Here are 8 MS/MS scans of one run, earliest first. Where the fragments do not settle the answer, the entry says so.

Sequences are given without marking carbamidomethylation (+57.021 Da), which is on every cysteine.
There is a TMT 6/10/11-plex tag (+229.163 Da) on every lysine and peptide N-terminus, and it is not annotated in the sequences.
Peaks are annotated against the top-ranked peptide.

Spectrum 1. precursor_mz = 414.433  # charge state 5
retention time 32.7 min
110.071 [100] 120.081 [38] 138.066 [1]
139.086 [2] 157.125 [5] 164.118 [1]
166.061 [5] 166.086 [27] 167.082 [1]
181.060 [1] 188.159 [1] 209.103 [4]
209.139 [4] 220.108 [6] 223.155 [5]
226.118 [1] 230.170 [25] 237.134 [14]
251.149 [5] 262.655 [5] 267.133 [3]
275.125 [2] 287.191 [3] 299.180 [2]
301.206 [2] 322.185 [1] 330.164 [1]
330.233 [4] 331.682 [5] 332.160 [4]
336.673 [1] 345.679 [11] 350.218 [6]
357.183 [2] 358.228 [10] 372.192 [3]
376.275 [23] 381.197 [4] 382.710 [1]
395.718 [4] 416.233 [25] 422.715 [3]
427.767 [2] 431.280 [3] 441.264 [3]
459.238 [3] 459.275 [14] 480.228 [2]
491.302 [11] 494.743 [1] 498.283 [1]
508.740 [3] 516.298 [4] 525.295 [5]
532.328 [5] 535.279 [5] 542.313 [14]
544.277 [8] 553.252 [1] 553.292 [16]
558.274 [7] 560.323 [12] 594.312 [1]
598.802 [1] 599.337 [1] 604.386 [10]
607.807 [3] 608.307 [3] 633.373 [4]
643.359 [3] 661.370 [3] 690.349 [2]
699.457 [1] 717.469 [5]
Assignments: 376.275 is y1, 491.302 is y2, 604.386 is y3, 717.469 is y4, 427.767 is y5²⁺, 301.206 is b1, 416.233 is b2, 553.292 is b3, 690.349 is b4, 345.679 is b4²⁺, 381.197 is b5²⁺, 480.228 is b7²⁺, 508.740 is b8²⁺, 558.274 is b9²⁺, 607.807 is b10²⁺, 699.457 is y4-H2O, 535.279 is b3-H2O, 336.673 is b4-H2O²⁺, 372.192 is b5-H2O²⁺, 422.715 is b6-H2O²⁺, 598.802 is b10-H2O²⁺, 525.295 is a3, 209.103 is int HA, 209.139 is int VH-CO, 223.155 is int HL-CO, 237.134 is int VH, 251.149 is int HL, 275.125 is int HH, 350.218 is int VHL, 110.071 is H immonium, 230.170 is cleaved tag, 608.307 is b10²⁺ iso1
Best candidate: ADHHATN[Ammonia-loss]GVVHLIDK
Reliability: likely, 75%

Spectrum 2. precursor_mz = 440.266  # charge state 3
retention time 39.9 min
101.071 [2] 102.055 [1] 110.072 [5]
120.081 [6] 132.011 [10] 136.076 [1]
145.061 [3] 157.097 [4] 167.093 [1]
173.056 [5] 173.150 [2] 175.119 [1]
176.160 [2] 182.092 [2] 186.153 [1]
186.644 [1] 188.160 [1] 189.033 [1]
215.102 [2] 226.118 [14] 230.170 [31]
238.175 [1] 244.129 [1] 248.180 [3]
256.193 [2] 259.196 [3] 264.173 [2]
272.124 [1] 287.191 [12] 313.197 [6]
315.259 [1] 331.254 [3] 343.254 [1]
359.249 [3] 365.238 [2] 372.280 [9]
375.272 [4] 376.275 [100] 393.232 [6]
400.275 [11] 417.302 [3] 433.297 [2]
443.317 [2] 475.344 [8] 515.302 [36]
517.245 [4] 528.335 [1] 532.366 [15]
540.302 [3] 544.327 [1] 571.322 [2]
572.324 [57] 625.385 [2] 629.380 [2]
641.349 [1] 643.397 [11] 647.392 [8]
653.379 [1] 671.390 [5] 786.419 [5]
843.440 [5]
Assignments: 376.275 is y1, 475.344 is y2, 238.175 is y2²⁺, 532.366 is y3, 647.392 is y4, 287.191 is b1, 400.275 is b2, 515.302 is b3, 572.324 is b4, 671.390 is b5, 786.419 is b6, 843.440 is b7, 359.249 is y1-NH3, 629.380 is y4-H2O, 653.379 is b5-H2O, 259.196 is a1, 372.280 is a2, 544.327 is a4, 643.397 is a5, 145.061 is int DG-CO, 157.097 is int GV, 173.056 is int DG, 215.102 is int VD, 272.124 is int DGV, 230.170 is cleaved tag
Best candidate: GIDGVDGVK selected as M+1
Reliability: confident, 99%
Explained intensity: 77% | Species: Homo sapiens

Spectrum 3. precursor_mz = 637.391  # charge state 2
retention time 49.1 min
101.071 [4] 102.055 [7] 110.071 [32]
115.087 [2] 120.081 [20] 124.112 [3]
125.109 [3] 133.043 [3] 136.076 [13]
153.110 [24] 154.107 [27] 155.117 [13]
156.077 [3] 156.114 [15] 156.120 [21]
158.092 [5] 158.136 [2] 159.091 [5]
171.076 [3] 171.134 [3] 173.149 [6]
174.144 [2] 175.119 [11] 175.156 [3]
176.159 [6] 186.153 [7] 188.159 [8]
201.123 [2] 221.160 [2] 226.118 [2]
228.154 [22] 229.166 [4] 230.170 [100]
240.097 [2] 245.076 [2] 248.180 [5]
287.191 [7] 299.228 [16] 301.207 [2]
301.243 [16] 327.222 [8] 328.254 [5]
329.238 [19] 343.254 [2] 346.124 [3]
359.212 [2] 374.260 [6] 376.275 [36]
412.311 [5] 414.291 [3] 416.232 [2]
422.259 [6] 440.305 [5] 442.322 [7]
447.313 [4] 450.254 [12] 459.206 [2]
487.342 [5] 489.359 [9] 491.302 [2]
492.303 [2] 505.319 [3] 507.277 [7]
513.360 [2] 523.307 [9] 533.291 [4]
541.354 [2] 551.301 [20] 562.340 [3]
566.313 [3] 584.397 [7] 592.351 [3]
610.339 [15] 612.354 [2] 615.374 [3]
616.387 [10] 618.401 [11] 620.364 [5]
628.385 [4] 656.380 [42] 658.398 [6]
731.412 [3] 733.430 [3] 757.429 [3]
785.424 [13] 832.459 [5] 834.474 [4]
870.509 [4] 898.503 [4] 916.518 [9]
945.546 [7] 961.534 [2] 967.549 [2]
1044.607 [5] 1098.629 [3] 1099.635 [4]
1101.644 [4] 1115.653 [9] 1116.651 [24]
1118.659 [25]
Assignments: 376.275 is y1, 489.359 is y2, 618.401 is y3, 945.546 is y6, 329.238 is b1, 656.380 is b4, 785.424 is b5, 898.503 is b6, 301.243 is a1, 414.291 is a2, 757.429 is a5, 870.509 is a6, 628.385 is p-H2O²⁺, 102.055 is E immonium, 230.170 is cleaved tag
Best candidate: VP[Oxidation]DVELK
Reliability: unlikely, 10%
Other possibilities: VP[Oxidation]DVEIK (unlikely, 10%); VP[Oxidation]VDELK (unlikely, 5%)

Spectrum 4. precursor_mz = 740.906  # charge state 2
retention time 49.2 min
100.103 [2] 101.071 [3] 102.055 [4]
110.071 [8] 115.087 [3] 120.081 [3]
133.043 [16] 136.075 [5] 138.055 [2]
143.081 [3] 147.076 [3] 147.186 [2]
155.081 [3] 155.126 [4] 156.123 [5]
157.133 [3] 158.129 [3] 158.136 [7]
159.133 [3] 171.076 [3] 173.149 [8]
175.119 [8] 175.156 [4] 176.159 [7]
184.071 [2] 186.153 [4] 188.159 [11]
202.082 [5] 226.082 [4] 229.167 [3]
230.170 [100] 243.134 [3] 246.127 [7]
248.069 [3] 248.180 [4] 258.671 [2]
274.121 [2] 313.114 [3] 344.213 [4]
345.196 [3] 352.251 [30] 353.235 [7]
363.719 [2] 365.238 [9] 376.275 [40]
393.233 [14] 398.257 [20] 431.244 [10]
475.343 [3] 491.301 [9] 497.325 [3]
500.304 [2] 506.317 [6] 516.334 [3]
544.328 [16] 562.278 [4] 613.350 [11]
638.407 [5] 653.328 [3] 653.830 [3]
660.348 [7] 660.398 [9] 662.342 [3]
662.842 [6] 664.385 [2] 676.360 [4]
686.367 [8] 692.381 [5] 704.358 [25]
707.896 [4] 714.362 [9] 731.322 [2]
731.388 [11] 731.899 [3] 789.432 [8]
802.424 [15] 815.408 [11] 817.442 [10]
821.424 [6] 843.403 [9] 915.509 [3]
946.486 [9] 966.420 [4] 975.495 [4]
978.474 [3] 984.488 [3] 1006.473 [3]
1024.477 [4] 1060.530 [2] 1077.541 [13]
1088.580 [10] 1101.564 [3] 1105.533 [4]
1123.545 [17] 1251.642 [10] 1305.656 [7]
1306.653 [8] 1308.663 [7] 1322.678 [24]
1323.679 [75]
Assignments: 376.275 is y1, 475.343 is y2, 638.407 is y3, 789.432 is y4, 975.495 is y6, 1088.580 is y7, 393.233 is b1, 506.317 is b2, 692.381 is b4, 843.403 is b5, 1006.473 is b6, 1105.533 is b7, 365.238 is a1, 664.385 is a4, 815.408 is a5, 978.474 is a6, 1077.541 is a7, 731.899 is p-H2O²⁺, 102.055 is E immonium, 136.075 is Y immonium, 230.170 is cleaved tag
Best candidate: YLGEEYVK with a sodium ion in place of a proton (+21.982 Da); the site is not settled
Reliability: probable, 90%
Species: Homo sapiens

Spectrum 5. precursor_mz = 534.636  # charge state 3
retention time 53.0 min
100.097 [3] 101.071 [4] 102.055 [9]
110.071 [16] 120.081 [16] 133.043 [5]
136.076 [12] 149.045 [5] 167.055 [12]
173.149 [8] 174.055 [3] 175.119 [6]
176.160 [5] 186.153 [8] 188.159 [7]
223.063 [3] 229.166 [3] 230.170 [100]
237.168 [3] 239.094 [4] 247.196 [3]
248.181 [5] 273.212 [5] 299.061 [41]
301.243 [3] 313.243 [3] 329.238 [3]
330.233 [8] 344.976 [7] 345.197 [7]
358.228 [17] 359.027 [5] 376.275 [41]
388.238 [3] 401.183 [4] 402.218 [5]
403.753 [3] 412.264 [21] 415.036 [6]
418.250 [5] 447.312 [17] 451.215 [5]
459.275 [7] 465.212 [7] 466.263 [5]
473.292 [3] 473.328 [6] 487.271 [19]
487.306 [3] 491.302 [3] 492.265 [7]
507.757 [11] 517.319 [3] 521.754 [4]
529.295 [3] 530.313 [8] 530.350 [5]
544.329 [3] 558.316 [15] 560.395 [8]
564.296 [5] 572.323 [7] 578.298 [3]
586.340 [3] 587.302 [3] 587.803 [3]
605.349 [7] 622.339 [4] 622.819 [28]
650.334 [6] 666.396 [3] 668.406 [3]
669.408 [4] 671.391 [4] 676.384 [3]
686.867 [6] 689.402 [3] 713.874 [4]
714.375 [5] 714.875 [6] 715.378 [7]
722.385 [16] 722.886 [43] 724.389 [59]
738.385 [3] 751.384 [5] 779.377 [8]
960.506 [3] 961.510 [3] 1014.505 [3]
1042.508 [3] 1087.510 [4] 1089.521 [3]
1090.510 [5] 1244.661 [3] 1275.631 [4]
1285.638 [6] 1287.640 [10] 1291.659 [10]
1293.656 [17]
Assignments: -
Best candidate: no confident match

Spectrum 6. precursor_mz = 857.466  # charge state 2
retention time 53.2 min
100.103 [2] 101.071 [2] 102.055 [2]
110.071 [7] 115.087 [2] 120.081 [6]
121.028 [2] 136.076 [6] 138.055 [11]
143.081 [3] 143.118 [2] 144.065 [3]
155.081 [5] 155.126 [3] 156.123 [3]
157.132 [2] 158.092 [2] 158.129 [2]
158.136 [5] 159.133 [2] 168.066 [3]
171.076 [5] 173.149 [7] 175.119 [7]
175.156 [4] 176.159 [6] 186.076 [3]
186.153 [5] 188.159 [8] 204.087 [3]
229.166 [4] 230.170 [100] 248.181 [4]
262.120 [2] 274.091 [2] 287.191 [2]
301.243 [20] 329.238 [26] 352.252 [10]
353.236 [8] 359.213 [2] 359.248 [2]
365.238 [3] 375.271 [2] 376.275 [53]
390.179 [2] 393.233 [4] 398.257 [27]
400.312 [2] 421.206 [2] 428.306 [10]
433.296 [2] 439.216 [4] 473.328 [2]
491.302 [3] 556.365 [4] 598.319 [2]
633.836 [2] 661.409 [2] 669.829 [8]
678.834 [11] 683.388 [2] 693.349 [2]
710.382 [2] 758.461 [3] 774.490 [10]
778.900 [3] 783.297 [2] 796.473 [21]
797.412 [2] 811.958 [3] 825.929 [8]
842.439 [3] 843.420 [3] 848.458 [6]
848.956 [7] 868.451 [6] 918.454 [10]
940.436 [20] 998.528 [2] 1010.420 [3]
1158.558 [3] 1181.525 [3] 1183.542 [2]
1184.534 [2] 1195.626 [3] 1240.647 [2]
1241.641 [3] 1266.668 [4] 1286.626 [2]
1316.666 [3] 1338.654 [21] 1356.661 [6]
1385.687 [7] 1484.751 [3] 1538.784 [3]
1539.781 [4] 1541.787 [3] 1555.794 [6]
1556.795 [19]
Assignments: 376.275 is y1, 491.302 is y2, 661.409 is y4, 774.490 is y5, 998.528 is y7, 1158.558 is y8, 1286.626 is y9, 1385.687 is y10, 693.349 is y10²⁺, 329.238 is b1, 428.306 is b2, 556.365 is b3, 940.436 is b6, 1338.654 is b10, 359.248 is y1-NH3, 301.243 is a1, 400.312 is a2, 848.458 is p-H2O²⁺, 848.956 is p-NH3²⁺, 421.206 is int D[Cation:Na]LGL, 101.071 is Q immonium, 230.170 is cleaved tag
Best candidate: VVQCSDLGLDK and a sodium ion in place of a proton (+21.982 Da), position not fixed by the fragments
Reliability: probable, 90%
Species: Homo sapiens

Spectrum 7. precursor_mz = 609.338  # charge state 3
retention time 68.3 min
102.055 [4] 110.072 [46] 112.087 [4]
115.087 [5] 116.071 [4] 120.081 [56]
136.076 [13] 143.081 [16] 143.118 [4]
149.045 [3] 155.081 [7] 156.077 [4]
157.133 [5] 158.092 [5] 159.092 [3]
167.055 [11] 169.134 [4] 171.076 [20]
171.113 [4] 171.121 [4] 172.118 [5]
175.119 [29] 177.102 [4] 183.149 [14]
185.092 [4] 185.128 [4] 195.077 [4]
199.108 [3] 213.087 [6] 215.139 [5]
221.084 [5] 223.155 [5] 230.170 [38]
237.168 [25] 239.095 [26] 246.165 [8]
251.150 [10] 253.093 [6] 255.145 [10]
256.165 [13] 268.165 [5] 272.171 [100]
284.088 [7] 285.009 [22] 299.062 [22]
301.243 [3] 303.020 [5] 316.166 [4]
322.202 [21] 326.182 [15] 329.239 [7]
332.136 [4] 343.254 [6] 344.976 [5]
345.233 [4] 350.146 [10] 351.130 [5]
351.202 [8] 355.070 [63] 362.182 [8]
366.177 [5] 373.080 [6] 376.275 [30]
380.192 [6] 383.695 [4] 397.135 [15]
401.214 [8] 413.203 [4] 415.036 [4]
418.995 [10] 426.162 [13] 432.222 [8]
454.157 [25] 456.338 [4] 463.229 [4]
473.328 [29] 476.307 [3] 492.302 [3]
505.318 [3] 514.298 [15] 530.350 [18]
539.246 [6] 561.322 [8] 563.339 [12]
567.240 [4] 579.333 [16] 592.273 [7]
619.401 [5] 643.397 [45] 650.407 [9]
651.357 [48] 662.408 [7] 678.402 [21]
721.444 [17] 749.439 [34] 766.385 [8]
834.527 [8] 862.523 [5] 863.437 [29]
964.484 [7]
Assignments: -
Best candidate: none found

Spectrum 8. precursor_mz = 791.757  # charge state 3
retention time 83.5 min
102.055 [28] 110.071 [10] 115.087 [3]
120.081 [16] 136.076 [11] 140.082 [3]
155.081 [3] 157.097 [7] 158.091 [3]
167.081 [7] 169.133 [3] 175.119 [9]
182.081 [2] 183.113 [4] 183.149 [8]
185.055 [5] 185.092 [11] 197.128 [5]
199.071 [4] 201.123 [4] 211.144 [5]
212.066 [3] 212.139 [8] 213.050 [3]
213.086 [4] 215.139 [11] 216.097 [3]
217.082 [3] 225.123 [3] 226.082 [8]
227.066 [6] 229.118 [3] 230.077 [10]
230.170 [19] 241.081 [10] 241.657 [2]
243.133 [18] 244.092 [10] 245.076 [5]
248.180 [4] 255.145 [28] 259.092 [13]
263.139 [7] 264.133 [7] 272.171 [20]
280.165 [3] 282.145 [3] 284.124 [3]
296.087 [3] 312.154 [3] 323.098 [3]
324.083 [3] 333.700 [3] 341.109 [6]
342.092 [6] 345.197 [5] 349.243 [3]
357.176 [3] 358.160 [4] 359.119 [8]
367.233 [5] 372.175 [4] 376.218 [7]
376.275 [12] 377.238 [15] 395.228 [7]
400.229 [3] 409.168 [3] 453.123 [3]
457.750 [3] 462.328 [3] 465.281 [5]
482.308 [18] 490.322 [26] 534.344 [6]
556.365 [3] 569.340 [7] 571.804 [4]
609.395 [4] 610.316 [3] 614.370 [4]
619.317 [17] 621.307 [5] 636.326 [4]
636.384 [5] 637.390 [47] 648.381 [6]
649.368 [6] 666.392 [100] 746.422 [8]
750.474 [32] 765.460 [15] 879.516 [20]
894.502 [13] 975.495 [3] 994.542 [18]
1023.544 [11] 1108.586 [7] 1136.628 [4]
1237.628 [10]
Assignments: 175.119 is y1, 272.171 is y2, 482.308 is y4, 241.657 is y4²⁺, 569.340 is y5, 666.392 is y6, 333.700 is y6²⁺, 765.460 is y7, 894.502 is y8, 1023.544 is y9, 1136.628 is y10, 377.238 is b1, 490.322 is b2, 637.390 is b3, 750.474 is b4, 879.516 is b5, 994.542 is b6, 1108.586 is b7, 1237.628 is b8, 158.091 is y1-NH3, 255.145 is y2-NH3, 465.281 is y4-NH3, 648.381 is y6-H2O, 649.368 is y6-NH3, 349.243 is a1, 462.328 is a2, 609.395 is a3, 157.097 is int PS-CO, 167.081 is int PS-H2O, 169.133 is int VP-CO, 183.149 is int PL-CO, 185.092 is int PS, 197.128 is int VP, 201.123 is int EV-CO, 211.144 is int PL, 215.139 is int LE-CO, 216.097 is int NE-CO, 217.082 is int ED-CO, 225.123 is int LE-H2O, 226.082 is int NE-H2O, 227.066 is int ED-H2O, 229.118 is int EV, 230.077 is int DN, 241.081 is int EE-H2O, 243.133 is int LE, 244.092 is int NE, 245.076 is int ED, 259.092 is int EE, 264.133 is int PSP-H2O, 282.145 is int PSP, 341.109 is int EDN-H2O, 357.176 is int NEL, 358.160 is int LED, 359.119 is int EDN, 372.175 is int ELE, 395.228 is int PSPL, 102.055 is E immonium, 120.081 is F immonium, 230.170 is cleaved tag
Best candidate: FLFLEDNELEEVPSPLPR
Reliability: confident, 99%
Explained intensity: 78% | Species: Homo sapiens | Termini: one end was not made by the enzyme

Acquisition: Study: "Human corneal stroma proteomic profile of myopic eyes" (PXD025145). The sample originates from Homo sapiens. Recorded for this sample: run type: fraction series; material: corneal stroma tissue (surgical lenticule); clinical group: myopia; tmt channels: low myopia (3 pools) and high myopia (3 pools); fraction: fraction 5. Peptides were produced with trypsin as the protease. These are HCD spectra acquired on Q Exactive.